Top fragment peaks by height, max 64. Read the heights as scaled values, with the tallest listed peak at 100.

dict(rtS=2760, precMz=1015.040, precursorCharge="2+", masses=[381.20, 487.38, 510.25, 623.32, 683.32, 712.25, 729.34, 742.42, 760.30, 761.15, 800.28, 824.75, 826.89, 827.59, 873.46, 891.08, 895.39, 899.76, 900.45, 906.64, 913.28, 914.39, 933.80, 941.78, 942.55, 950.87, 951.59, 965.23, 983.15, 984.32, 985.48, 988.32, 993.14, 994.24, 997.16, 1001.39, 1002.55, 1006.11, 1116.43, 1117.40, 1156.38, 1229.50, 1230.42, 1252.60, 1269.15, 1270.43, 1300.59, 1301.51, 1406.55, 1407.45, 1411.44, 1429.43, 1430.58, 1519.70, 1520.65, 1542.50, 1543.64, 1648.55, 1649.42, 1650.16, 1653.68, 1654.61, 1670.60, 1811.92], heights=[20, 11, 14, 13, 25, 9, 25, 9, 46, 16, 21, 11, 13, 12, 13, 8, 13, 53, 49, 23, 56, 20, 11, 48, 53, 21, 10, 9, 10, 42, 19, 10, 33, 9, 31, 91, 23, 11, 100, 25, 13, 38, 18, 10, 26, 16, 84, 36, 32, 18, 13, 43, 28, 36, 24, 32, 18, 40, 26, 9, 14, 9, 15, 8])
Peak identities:
381.20  y3
510.25  y4
623.32  y5
760.30  y6
873.46  y7
1001.39  y8
1116.43  y9
1229.50  y10
1300.59  y11
1429.43  y12
1542.50  y13
1670.60  y14
899.76  y15 2+
729.34  b6
800.28  b7
913.28  b8
1156.38  b10
1406.55  b12
1519.70  b13
824.75  b14 2+
1811.92  b15
941.78  b16 2+
1653.68  y14-NH3
826.89  y14-H2O 2+
712.25  b6-NH3
895.39  b8-H2O
1006.11  parent-H2O 2+
761.15  y6 isotope
914.39  b8 isotope
1002.55  y8 isotope
1117.40  y9 isotope
1230.42  y10 isotope
1301.51  y11 isotope
1407.45  b12 isotope
1430.58  y12 isotope
1520.65  b13 isotope
1543.64  y13 isotope
1654.61  y14-NH3 isotope
Suggested sequence: TEKQLEAIDQLHLEYAK
Match confidence: 99%
PTMs: none | Formula: C90H145N23O30 | Calculated mass: 2028.0528 Da | Backbone bonds with an ion: 15 of 16 | Protein: Alpha-actinin-4 (ACTN4, O43707) | Residues: 519-535 | Taxon: Homo sapiens | Observed mass: 2028.065 Da | Order taken from the database: T1-E2

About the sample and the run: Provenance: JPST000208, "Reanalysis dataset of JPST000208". Organism(s): Homo sapiens. Recorded for this sample: material: cultured cells; health: colorectal cancer; mixed cell lines: SW480 (non-metastatic) and SW620 (metastatic). Cleavage enzyme: trypsin. Analysis was carried out on LTQ Orbitrap Velos. Fragment tolerance: 0.5 m/z.